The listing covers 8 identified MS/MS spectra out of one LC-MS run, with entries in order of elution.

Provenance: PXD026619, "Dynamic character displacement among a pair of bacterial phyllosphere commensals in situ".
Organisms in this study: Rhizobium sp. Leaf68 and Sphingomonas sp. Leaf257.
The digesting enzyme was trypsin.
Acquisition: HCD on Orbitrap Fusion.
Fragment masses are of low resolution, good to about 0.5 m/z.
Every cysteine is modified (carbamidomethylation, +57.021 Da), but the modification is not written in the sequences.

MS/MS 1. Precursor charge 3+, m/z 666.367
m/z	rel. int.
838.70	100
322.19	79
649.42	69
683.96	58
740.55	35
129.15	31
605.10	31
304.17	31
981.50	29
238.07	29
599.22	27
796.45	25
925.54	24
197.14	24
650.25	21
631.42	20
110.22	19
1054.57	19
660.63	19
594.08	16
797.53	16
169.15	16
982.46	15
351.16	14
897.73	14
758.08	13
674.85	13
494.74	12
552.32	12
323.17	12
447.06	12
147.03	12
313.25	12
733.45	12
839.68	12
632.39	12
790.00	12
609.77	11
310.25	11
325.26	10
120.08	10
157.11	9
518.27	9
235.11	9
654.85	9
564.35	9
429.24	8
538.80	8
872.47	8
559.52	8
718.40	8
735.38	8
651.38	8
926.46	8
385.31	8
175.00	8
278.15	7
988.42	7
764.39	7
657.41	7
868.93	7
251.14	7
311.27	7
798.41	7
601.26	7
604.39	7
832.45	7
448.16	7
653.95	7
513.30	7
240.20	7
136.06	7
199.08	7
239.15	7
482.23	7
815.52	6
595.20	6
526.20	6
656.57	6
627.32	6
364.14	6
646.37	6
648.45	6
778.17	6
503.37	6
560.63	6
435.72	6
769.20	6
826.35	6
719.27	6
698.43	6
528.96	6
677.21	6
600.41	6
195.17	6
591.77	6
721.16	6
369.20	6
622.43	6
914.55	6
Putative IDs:
#1 ALHPVLPSKEEFPYTIR, probability 99%
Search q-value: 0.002
Peak annotations:
| m/z | ion |
|---|---|
| 110.22 | imm(H) |
| 120.08 | imm(F) |
| 136.06 | imm(Y) |
| 157.11 | y1-18 or a2 |
| 195.17 | y3(2+) |
| 304.17 | b3-18 |
| 322.19 | b3 |
| 325.26 | y5(2+) |
| 518.27 | b5 |
| 552.32 | y4 |
| 559.52 | y14(3+) |
| 605.10 | y15(3+) |
| 631.42 | b6 |
| 649.42 | y5 |
| 650.25 | y5+i |
| 660.63 | prec-18(3+) |
| 674.85 | b12(2+) or y11-18(2+) |
| 683.96 | y11(2+) |
| 740.55 | y12(2+) |
| 790.00 | y13(2+) |
| 796.45 | y6 |
| 815.52 | b8 |
| 838.70 | y14(2+) |
| 925.54 | y7 |
| 926.46 | y7+i |
| 1054.57 | y8 |

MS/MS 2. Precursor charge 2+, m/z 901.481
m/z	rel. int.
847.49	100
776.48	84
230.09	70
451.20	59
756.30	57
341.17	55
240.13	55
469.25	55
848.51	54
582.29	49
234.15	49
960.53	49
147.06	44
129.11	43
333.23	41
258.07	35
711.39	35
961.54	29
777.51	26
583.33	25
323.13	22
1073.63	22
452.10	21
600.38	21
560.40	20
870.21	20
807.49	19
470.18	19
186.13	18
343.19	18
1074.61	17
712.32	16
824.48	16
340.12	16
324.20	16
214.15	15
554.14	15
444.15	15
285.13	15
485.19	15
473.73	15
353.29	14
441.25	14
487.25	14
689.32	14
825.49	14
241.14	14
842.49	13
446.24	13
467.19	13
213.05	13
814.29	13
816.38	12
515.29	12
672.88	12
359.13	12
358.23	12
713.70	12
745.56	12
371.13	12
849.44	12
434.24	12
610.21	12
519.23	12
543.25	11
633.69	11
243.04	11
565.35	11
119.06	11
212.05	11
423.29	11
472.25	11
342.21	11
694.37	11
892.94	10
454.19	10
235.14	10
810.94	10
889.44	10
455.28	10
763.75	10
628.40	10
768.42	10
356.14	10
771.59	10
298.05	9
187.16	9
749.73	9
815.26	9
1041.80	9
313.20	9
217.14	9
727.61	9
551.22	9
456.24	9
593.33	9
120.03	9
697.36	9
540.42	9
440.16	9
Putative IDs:
#1 EQTQIELIASENIVSK, probability 99%
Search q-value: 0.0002
Peak annotations:
| m/z | ion |
|---|---|
| 129.11 | y1-18 |
| 147.06 | y1 |
| 217.14 | y2-17 |
| 230.09 | a2 |
| 234.15 | y2 |
| 240.13 | b2-18 |
| 258.07 | b2 |
| 333.23 | y3 |
| 341.17 | b3-18 |
| 359.13 | b3 |
| 446.24 | y4 |
| 469.25 | b4-18 |
| 487.25 | b4 |
| 560.40 | y5 |
| 582.29 | b5-18 |
| 600.38 | b5 |
| 689.32 | y6 |
| 711.39 | b6-18 |
| 776.48 | y7 |
| 777.51 | y7+i |
| 824.48 | b7-18 |
| 842.49 | b7 |
| 847.49 | y8 |
| 848.51 | y8+i |
| 960.53 | y9 |
| 961.54 | y9+i |
| 1073.63 | y10 |
| 1074.61 | y10+i |

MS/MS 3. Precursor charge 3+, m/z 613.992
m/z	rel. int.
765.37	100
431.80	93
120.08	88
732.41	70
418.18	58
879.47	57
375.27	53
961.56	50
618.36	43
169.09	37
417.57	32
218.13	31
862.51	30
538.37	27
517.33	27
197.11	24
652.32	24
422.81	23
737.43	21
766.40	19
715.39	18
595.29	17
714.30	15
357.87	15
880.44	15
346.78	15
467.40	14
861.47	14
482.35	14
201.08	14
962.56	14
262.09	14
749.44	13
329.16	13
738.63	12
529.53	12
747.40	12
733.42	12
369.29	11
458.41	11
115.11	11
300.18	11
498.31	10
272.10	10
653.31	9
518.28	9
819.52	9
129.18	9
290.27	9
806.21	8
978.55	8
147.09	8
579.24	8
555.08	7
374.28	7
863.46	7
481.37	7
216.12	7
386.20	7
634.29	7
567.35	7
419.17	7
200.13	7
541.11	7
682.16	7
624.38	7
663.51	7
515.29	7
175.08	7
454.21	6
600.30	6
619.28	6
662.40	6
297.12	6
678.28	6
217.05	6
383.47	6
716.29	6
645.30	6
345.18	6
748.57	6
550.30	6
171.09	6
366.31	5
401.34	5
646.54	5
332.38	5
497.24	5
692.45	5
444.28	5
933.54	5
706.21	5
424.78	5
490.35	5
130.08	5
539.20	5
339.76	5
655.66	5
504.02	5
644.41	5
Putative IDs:
#1 GGTEHIGLPVFNTVAEAK, probability 99%
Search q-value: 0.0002
Peak annotations:
| m/z | ion |
|---|---|
| 115.11 | b2 |
| 120.08 | imm(F) |
| 147.09 | y1 |
| 200.13 | y2-18 |
| 216.12 | b3 |
| 218.13 | y2 |
| 329.16 | y3-18 |
| 345.18 | b4 |
| 418.18 | y4 |
| 419.17 | y4+i |
| 422.81 | b9-18(2+) |
| 431.80 | b9(2+) |
| 482.35 | b5 |
| 517.33 | y5 |
| 518.28 | y5+i |
| 538.37 | y10(2+) |
| 595.29 | b6 |
| 600.30 | y6-18 |
| 618.36 | y6 |
| 619.28 | y6+i |
| 634.29 | b7-18 |
| 652.32 | b7 |
| 653.31 | b7+i |
| 662.40 | b13(2+) |
| 715.39 | y7-17 |
| 716.29 | y7-17+i |
| 732.41 | y7 |
| 733.42 | y7+i |
| 737.43 | a8 |
| 747.40 | b8-18 or b15(2+) |
| 765.37 | b8 |
| 766.40 | b8+i |
| 861.47 | y8-18 |
| 862.51 | b9 |
| 879.47 | y8 |
| 880.44 | y8+i |
| 961.56 | b10 |
| 962.56 | b10+i |
| 978.55 | y9 |

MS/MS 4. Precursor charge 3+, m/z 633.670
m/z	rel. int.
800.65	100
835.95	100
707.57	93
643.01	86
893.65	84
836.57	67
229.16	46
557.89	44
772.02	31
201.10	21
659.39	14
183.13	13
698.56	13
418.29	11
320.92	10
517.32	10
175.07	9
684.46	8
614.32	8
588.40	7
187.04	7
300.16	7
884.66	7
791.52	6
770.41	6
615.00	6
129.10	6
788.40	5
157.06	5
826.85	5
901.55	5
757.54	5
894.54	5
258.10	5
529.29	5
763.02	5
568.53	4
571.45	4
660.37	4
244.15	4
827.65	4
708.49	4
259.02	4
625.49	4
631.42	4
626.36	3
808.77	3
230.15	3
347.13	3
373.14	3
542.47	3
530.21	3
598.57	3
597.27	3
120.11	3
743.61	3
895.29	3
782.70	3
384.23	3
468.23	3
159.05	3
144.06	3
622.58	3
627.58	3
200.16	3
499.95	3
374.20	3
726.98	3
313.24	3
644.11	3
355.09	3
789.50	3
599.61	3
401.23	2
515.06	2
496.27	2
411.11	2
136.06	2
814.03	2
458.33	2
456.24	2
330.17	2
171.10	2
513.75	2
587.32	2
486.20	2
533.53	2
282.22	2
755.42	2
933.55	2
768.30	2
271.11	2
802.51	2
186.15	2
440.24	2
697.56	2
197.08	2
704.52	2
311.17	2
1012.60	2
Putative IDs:
#1 LDAGEEGIGRLEAAVATAR, probability 99%
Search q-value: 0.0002
Peak annotations:
| m/z | ion |
|---|---|
| 175.07 | y1 |
| 201.10 | a2 |
| 229.16 | b2 |
| 300.16 | b3 |
| 347.13 | y3 |
| 418.29 | y4 |
| 468.23 | b5-18 |
| 486.20 | b5 |
| 517.32 | y5 |
| 557.89 | y11(2+) |
| 588.40 | y6 |
| 597.27 | b6-18 |
| 643.01 | y13(2+) |
| 659.39 | y7 |
| 660.37 | y7+i |
| 698.56 | y14-18(2+) |
| 707.57 | y14(2+) |
| 770.41 | y8-18 |
| 772.02 | y15(2+) |
| 788.40 | y8 |
| 789.50 | y8+i |
| 800.65 | y16(2+) |
| 835.95 | y17(2+) |
| 893.65 | y18(2+) |
| 901.55 | y9 |

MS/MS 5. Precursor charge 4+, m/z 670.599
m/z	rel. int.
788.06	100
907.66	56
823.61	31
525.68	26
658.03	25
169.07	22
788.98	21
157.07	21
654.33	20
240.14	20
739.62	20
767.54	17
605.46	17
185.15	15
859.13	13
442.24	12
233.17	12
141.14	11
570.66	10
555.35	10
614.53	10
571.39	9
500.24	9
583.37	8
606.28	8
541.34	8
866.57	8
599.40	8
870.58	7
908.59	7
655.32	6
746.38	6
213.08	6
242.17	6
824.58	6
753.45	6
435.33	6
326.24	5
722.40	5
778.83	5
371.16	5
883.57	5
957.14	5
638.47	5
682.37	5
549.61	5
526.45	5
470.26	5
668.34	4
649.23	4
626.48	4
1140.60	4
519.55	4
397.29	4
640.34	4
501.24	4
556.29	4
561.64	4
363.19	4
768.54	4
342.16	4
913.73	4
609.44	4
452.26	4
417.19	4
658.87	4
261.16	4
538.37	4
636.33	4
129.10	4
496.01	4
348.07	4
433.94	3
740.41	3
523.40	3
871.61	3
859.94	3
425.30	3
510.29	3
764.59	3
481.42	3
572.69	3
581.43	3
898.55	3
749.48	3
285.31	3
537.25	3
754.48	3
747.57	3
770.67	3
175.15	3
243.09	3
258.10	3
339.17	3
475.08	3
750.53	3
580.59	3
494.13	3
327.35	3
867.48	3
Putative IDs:
#1 ALGAELVLVPAAPYSSPCHFVHTSR, probability 99%
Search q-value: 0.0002
Peak annotations:
| m/z | ion |
|---|---|
| 175.15 | y1 |
| 185.15 | b2 |
| 242.17 | b3 |
| 363.19 | y3 |
| 442.24 | b5 |
| 500.24 | y4 |
| 525.68 | y13(3+) |
| 555.35 | b6 |
| 556.29 | b6+i |
| 599.40 | y5 |
| 605.46 | y16(3+) or y10-18(2+) |
| 614.53 | y10(2+) |
| 654.33 | b7 |
| 655.32 | b7+i |
| 658.03 | y11(2+) |
| 739.62 | y12(2+) |
| 746.38 | y6 |
| 747.57 | y6+i |
| 749.48 | b8-18 |
| 767.54 | b8 |
| 768.54 | b8+i |
| 788.06 | y13(2+) |
| 823.61 | y14(2+) |
| 859.13 | y15(2+) |
| 866.57 | b9 |
| 867.48 | b9+i |
| 907.66 | y16(2+) |
| 1140.60 | y9 |

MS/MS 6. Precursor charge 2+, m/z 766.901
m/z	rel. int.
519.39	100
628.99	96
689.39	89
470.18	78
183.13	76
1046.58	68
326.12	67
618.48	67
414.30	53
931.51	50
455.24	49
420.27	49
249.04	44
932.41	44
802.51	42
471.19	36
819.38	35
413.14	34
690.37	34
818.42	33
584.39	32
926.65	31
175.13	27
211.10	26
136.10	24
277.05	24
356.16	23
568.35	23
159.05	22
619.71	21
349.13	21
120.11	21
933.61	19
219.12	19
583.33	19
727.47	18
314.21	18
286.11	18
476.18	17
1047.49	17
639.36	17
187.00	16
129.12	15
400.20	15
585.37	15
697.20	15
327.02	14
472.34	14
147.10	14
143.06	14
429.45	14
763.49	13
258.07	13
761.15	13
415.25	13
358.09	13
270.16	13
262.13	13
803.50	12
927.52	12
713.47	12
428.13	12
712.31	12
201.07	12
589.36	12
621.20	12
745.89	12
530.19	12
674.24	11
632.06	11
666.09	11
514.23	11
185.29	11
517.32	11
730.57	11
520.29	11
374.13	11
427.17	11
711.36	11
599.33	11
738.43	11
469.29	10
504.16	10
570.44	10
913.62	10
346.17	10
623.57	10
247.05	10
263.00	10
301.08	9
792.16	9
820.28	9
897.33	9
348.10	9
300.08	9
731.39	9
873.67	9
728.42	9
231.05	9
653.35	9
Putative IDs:
#1 EFPIDELAVVASSR, probability 99%
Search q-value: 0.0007
Peak annotations:
| m/z | ion |
|---|---|
| 120.11 | imm(F) |
| 175.13 | y1 |
| 249.04 | a2 |
| 262.13 | y2 |
| 277.05 | b2 |
| 346.17 | a3 |
| 349.13 | y3 |
| 356.16 | b3-18 |
| 374.13 | b3 |
| 420.27 | y4 |
| 469.29 | b4-18 |
| 519.39 | y5 |
| 520.29 | y5+i |
| 584.39 | b5-18 |
| 585.37 | b5-18+i |
| 618.48 | y6 |
| 628.99 | y12(2+) |
| 689.39 | y7 |
| 690.37 | y7+i |
| 731.39 | b6 |
| 802.51 | y8 |
| 803.50 | y8+i |
| 931.51 | y9 |
| 1046.58 | y10 |
| 1047.49 | y10+i |

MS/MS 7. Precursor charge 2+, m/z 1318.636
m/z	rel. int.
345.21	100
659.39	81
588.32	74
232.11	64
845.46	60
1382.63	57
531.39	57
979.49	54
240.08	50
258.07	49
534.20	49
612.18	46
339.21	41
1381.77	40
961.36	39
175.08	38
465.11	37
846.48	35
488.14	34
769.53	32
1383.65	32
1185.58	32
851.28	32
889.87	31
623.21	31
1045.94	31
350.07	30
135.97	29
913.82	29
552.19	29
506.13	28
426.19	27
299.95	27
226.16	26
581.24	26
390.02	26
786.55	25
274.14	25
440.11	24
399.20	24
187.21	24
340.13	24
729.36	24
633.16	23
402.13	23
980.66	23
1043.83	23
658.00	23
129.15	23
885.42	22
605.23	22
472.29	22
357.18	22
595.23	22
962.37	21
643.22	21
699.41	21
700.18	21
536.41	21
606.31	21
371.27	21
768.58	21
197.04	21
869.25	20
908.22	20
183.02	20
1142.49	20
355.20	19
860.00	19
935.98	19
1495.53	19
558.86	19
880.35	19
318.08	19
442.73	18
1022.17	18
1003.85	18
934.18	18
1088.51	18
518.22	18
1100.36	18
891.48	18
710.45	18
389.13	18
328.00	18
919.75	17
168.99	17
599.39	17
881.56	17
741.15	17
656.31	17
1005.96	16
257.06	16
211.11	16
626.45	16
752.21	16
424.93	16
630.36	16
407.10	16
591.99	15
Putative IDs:
#1 EQVSGEDYAYIPVPQDSVAGWLGR, probability 99%
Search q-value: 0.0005
Peak annotations:
| m/z | ion |
|---|---|
| 135.97 | imm(Y) |
| 175.08 | y1 |
| 232.11 | y2 |
| 240.08 | b2-18 |
| 258.07 | b2 |
| 339.21 | b3-18 |
| 345.21 | y3 |
| 357.18 | b3 |
| 426.19 | b4-18 |
| 531.39 | y4 |
| 588.32 | y5 |
| 612.18 | b6-18 |
| 630.36 | b6 |
| 659.39 | y6 |
| 845.46 | y8 |
| 846.48 | y8+i |
| 880.35 | a8 |
| 908.22 | b8 |
| 961.36 | b9-18 |
| 979.49 | b9 |
| 980.66 | b9+i |
| 1088.51 | y10 |
| 1142.49 | b10 |
| 1185.58 | y11 |
| 1381.77 | y13 |

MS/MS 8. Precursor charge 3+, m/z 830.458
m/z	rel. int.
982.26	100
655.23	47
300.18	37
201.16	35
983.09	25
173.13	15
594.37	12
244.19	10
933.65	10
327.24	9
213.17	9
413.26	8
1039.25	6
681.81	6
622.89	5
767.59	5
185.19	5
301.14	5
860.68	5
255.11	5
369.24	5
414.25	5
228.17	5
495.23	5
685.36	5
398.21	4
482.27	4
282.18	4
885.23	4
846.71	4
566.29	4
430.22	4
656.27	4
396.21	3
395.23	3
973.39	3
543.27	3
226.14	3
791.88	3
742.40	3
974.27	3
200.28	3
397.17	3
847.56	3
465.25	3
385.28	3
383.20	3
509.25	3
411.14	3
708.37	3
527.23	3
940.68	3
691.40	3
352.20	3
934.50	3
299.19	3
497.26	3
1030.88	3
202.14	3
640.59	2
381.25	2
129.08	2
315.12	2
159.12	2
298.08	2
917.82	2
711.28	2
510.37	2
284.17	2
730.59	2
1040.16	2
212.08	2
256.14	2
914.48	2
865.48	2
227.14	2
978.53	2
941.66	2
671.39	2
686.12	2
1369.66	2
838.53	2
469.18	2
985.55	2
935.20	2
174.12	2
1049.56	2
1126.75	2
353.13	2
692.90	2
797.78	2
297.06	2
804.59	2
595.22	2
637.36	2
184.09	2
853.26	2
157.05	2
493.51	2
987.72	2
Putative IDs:
#1 SIVLNPPWNVPSSIANKELWPK, probability 98%
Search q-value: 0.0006
Peak annotations:
| m/z | ion |
|---|---|
| 159.12 | imm(W) |
| 173.13 | a2 |
| 201.16 | b2 |
| 244.19 | y2 |
| 282.18 | b3-18 |
| 300.18 | b3 |
| 395.23 | b4-18 |
| 413.26 | b4 |
| 430.22 | y3 |
| 527.23 | b5 |
| 543.27 | y4 |
| 655.23 | y17(3+) |
| 685.36 | y12(2+) |
| 914.48 | y7 |
| 933.65 | y16(2+) |
| 982.26 | y17(2+) |
| 985.55 | y8 |
| 1039.25 | y18(2+) |
| 1369.66 | y12 |